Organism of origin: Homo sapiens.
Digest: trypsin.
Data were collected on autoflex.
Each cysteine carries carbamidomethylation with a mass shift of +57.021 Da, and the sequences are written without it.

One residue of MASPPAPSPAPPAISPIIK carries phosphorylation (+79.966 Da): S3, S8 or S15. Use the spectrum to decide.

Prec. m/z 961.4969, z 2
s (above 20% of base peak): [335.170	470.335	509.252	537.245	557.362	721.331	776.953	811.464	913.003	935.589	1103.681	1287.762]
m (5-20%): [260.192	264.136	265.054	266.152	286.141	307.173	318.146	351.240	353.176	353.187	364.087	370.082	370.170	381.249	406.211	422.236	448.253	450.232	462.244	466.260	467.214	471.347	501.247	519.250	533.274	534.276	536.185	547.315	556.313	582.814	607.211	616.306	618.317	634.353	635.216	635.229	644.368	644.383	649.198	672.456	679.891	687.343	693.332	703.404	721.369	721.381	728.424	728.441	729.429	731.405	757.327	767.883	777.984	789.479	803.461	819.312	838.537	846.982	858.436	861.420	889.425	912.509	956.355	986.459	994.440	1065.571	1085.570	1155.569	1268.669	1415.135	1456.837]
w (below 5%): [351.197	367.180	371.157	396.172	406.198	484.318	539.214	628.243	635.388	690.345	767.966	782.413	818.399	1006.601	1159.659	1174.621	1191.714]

The modified residue is S3: MAS(ph)PPAPSPAPPAISPIIK. The modification must be on S3, not on S8, to fit y(13)(2+) at 644.383, y(16)(2+) at 776.953 and y(13) at 1287.762. Ion(s) y(16)(2+) at 776.953, y(9) at 935.589 and y(13) at 1287.762: match for S3, no match for S15.

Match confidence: 0.99
Fragment annotation: 260.192 y(2); 470.335 y(4); 557.362 y(5); 838.537 y(8); 935.589 y(9); 1103.681 y(11); 1287.762 y(13); 644.383 y(13)(2+); 728.424 y(15)(2+); 776.953 y(16)(2+); 370.082 b(3); 635.229 b(6); 819.312 b(8); 635.388 y(13)-18(2+); 811.464 y(17)-98(2+); 846.982 y(18)-98(2+); 537.245 b(6)-98; 721.331 b(8)-98; 818.399 b(9)-98; 889.425 b(10)-98; 986.459 b(11)-98; 912.509 p-98(2+); 450.232 int PPAPS